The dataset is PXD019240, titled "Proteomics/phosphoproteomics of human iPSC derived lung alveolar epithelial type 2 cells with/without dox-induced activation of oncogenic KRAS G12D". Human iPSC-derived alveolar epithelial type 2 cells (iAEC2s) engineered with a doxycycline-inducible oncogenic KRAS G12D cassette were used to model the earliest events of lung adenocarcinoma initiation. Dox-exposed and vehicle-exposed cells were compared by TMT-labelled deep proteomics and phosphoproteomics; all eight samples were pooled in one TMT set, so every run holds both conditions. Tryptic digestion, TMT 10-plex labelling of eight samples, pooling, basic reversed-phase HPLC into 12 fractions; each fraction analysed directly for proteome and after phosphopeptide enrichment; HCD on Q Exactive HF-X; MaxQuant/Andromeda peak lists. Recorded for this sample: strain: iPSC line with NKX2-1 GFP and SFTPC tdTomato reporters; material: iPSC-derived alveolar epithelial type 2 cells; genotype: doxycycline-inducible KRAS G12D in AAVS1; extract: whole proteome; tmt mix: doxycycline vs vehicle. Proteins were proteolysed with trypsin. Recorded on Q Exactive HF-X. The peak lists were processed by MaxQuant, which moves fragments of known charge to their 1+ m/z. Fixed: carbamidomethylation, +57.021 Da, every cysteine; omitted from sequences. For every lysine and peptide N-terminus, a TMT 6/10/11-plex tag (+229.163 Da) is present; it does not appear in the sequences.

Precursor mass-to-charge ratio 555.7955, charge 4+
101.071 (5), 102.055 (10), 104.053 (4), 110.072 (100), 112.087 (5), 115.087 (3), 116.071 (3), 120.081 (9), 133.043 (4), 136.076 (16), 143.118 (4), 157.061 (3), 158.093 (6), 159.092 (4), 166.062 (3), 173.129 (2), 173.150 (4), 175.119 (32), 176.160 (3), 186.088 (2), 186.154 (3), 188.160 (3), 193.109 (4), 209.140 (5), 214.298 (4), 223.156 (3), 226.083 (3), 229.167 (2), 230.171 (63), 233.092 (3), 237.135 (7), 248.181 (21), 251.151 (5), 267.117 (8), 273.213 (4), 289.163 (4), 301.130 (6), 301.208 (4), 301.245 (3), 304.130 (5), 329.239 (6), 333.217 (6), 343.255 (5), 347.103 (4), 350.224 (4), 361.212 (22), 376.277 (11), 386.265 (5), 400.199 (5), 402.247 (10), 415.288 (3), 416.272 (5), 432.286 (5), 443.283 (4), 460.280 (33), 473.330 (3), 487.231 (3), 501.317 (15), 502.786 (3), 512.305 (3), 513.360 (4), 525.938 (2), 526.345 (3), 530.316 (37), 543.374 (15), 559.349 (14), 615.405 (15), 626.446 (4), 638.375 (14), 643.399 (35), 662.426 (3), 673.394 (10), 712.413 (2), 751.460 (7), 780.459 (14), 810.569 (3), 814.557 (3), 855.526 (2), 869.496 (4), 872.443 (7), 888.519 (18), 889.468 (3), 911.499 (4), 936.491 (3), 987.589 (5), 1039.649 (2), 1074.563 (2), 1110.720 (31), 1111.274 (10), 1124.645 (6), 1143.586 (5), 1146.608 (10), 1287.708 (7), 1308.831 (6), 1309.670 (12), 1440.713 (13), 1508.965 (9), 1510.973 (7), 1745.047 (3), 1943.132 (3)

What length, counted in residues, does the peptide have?
17 amino acid residues.

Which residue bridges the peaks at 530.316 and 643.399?
Gap: 113.083 | Match: leucine or isoleucine (L/I) | Residue mass: 113.084

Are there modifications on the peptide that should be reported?
Nope.

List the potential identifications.
VSNLHMYSAVCADVIRR
Reliability: 0.99

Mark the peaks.
175.119 -> y1 | 543.374 -> y4 | 889.468 -> y7 | 1146.608 -> y10 | 1309.670 -> y11 | 1440.713 -> y12 | 329.239 -> b1 | 416.272 -> b2 | 530.316 -> b3 | 643.399 -> b4 | 780.459 -> b5 | 911.499 -> b6 | 1074.563 -> b7 | 158.093 -> y1-17 | 526.345 -> y4-17 | 712.413 -> y6-17 | 872.443 -> y7-17 | 512.305 -> b3-18 | 1143.586 -> b8-18 | 301.245 -> a1 | 615.405 -> a4 | 347.103 -> internal CAD | 104.053 -> immonium M | 110.072 -> immonium H | 112.087 -> immonium R-17 | 133.043 -> immonium C(cam) | 136.076 -> immonium Y | 230.171 -> intact tag

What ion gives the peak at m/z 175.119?
The m/z 175.119 peak is y1, meaning the last residue (R), charge 1+.

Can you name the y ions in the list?
y1, y4, y7, y10, y11 and y12.

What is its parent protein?
Translation initiation factor eIF2B subunit epsilon (EIF2B5, Q13144), residues 300 to 316.